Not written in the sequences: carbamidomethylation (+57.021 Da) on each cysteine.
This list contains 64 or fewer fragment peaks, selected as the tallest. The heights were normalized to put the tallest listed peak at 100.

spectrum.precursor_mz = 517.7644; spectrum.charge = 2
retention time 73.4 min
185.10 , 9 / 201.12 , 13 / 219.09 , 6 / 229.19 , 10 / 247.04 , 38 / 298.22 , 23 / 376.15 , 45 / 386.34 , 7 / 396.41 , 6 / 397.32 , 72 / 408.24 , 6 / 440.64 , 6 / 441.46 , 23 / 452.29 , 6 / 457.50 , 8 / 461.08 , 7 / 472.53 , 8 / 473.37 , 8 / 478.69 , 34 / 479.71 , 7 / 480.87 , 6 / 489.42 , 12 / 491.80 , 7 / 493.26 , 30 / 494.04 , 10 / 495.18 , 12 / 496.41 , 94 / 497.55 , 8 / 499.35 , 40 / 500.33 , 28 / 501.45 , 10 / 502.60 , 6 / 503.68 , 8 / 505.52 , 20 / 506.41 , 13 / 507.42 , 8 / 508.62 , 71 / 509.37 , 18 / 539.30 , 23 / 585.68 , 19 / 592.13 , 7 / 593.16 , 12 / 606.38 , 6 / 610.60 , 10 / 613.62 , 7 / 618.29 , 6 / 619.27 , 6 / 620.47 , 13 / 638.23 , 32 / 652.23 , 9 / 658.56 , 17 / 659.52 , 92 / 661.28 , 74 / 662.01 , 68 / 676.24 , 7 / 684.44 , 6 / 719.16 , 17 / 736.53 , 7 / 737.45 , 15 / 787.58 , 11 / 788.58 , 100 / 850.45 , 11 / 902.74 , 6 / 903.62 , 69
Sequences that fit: {"MDEYVVLR[Label:13C(6)15N(4)]": 0.99}
Backbone bonds with an ion: 7 of 7
Species: Staphylococcus aureus
Neutral mass: 1033.514 Da
Residues whose order the peaks leave open: none
Ions assigned: 185.10: y1 | 219.09: a2 | 229.19: b2-H2O | 247.04: b2 | 298.22: y2 | 376.15: b3 | 397.32: y3 | 452.29: y7²⁺ | 496.41: y4 | 497.55: y4+i | 508.62: precursor-H2O²⁺ | 539.30: b4 | 638.23: b5 | 659.52: y5 | 737.45: b6 | 788.58: y6 | 850.45: b7 | 903.62: y7

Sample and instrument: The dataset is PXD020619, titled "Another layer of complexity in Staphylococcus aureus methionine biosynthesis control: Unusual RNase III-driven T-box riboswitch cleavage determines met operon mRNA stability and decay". Material from Staphylococcus aureus subsp. aureus str. Newman was analysed. Digestion enzyme: trypsin. Precursors were fragmented using CID. Expect fragment mass errors of up to 0.5 m/z.